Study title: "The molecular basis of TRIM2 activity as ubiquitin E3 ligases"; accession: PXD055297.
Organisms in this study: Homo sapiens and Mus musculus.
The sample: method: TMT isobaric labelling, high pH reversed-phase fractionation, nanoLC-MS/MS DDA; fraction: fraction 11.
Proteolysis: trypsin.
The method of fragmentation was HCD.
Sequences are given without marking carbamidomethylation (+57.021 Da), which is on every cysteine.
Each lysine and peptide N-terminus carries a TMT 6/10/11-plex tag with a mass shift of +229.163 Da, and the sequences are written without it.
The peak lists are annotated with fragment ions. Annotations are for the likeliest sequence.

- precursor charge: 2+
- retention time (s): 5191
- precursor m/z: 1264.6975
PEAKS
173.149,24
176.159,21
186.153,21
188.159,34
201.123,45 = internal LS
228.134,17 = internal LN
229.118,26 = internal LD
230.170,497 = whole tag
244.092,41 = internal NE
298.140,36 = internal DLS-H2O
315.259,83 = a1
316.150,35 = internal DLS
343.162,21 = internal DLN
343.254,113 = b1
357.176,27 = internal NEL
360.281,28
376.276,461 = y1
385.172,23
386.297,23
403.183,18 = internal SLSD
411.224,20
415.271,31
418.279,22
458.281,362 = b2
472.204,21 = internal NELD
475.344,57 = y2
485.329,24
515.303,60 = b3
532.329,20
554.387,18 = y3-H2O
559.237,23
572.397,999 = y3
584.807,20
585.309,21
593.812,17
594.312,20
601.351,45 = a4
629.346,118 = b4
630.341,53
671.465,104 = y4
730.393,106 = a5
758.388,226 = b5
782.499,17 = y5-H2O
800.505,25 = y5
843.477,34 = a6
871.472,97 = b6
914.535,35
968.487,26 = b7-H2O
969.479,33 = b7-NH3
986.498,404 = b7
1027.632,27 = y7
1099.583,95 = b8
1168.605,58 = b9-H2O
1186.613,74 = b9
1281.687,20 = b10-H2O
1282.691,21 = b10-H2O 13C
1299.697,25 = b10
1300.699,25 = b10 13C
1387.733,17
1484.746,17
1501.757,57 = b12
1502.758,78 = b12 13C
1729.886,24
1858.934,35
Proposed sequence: LDGNELDLSLSDLNEVPVK
Certainty: 99%
Formula: C105[13C]8H188N24[15N]2O38 | Precursor mass error: +0.7 ppm | Matched intensity: 89% | Bonds covered: 16 of 18 | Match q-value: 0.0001 | Order not shown by the fragments: S11-D12, L13-N14